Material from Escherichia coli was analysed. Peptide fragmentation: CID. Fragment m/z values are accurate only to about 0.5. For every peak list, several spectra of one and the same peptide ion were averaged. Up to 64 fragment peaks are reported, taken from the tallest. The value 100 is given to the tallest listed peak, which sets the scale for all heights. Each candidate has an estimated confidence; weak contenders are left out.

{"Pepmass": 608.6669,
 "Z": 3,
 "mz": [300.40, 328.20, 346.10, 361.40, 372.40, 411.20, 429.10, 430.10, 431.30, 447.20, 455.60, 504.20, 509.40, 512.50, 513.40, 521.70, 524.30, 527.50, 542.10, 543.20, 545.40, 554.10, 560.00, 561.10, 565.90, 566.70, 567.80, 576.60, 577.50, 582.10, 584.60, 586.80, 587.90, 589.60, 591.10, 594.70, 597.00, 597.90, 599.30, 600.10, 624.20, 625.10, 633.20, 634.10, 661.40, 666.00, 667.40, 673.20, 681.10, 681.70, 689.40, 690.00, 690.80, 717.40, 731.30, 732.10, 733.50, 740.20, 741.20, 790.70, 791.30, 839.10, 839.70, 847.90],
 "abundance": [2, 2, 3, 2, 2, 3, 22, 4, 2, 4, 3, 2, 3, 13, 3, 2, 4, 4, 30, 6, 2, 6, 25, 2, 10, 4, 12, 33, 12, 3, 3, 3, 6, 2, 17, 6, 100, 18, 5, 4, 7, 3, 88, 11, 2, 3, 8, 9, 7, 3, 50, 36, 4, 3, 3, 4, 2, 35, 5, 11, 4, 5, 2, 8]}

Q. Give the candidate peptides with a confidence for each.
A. [Acetyl]-SDTTILQNSTHVIKPK (99%)

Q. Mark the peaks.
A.
512.50 → y9^2
576.60 → y10^2
633.20 → y11^2
689.40 → y12^2
740.20 → y13^2
790.70 → y14^2
847.90 → y15^2
565.90 → y15^3
346.10 → b3
447.20 → b4
673.20 → b6
429.10 → b4-H2O
542.10 → b5-H2O
567.80 → y10-NH3^2 or y10-H2O^2
430.10 → b4-H2O iso1
543.20 → b5-H2O iso1

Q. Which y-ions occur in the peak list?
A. y9, y10, y11, y12, y13, y14 and y15.

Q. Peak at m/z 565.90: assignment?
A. m/z 565.90 represents y15^3, namely the last 15 residues (DTTILQNSTHVIKPK), charge 3+.

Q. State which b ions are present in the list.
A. b3, b4 and b6.